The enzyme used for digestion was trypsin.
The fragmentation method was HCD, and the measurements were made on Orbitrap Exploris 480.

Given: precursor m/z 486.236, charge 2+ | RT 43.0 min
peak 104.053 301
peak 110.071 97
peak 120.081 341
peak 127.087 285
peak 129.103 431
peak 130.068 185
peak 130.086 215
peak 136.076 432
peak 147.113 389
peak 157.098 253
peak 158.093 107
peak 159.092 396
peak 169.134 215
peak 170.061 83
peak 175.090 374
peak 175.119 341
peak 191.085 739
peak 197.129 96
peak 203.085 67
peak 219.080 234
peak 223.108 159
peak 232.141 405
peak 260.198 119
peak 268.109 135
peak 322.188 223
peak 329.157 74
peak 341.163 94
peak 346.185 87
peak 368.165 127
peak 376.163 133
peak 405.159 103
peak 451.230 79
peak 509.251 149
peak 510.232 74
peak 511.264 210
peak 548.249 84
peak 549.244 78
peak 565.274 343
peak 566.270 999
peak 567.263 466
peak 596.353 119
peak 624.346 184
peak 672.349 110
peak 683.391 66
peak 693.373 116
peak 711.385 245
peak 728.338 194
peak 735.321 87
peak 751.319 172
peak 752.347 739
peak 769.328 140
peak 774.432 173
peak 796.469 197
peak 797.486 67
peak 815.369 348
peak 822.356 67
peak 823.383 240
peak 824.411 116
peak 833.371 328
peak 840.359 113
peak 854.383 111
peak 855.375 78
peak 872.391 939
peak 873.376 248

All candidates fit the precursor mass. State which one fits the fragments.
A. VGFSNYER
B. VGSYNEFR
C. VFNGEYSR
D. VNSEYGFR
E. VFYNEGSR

Final answer: B, VGSYNEFR. The number of matched b and y ions is 4 for A, 8 for B, 2 for C, 3 for D and 2 for E.

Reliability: 99%
What each peak is:
- y7, 872.391
- imm(Y), 136.076
- a2, 129.103
- y6, 815.369
- y4, 565.274
- imm(F), 120.081
- y1, 175.119
- b2, 157.098
- y2, 322.188
- y5, 728.338
- y7-H2O, 854.383
- y1-NH3, 158.093
- y4-NH3, 548.249
- y3, 451.230